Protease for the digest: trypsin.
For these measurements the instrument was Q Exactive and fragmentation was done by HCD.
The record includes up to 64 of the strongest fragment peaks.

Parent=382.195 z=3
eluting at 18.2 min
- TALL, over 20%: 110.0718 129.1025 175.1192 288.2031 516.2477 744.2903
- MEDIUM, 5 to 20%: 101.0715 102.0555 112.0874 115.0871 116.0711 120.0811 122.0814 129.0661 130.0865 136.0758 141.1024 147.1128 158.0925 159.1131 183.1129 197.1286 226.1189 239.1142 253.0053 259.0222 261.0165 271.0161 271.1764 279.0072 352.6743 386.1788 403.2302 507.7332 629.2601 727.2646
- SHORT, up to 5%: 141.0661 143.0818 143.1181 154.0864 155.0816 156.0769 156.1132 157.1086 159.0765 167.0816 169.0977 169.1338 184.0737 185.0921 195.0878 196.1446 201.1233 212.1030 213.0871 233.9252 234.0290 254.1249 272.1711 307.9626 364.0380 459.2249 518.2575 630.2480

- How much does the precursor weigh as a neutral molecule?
  Multiplying (m/z − 1.00728) by 3 gives a neutral mass of 1143.563 Da.

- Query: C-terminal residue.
  Arginine [R].

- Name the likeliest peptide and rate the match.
  LNRDQDDLR [0.99]

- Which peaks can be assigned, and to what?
  y2 = 288.2031 | y1 = 175.1192 | y8++ = 516.2477 | y3 = 403.2302 | internal-NRD = 386.1788 | y1-NH3 = 158.0925 | R-NH3 immonium = 112.0874 | Q immonium = 101.0715 | y8-NH3++ = 507.7332 | y2-NH3 = 271.1764 | y4 = 518.2575 | y1-H2O = 157.1086 | y7++ = 459.2249

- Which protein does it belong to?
  CYTOSOL_AP domain-containing protein (A0A1I8IGV0), residues 385 to 393; the same sequence is also encoded elsewhere (other genes: 4).

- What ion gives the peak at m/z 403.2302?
  m/z 403.2302 is identified as y3, representing the last 3 residues (DLR), charge 1+.